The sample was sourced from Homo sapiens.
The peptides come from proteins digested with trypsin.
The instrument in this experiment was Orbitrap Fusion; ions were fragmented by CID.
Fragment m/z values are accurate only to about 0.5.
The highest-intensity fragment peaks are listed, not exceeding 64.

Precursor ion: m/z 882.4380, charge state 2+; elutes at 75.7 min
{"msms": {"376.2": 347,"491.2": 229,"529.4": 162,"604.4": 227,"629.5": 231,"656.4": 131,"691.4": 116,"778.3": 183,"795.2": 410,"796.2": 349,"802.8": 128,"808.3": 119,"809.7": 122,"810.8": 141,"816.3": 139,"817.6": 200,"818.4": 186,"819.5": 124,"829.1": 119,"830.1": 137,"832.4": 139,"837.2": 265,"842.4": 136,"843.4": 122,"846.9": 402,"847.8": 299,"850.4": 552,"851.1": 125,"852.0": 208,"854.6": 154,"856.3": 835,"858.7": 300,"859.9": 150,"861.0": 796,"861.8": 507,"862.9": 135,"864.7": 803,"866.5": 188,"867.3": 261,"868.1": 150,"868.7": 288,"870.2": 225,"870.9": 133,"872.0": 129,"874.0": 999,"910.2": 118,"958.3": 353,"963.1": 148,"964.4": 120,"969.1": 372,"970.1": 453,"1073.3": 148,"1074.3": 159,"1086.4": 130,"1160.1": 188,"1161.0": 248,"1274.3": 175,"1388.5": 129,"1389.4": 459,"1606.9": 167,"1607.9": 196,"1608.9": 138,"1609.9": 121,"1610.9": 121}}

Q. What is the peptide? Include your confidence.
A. (tmt)-NFLSYDC(cam)GSDK(tmt) - firm

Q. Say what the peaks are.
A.
ion	m/z
y(1)	376.2
y(2) or b(2)	491.2
b(3)	604.4
b(4)	691.4
y(5)-NH3	778.3
y(5)	795.2
b(10)	1388.5

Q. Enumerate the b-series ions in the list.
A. b3, b4 and b10.

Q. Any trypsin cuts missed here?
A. None were missed.

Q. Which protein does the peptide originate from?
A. UL16-binding protein 3 (ULBP3, Q9BZM4), residues 61 to 71.

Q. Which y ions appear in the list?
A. y1 and y5.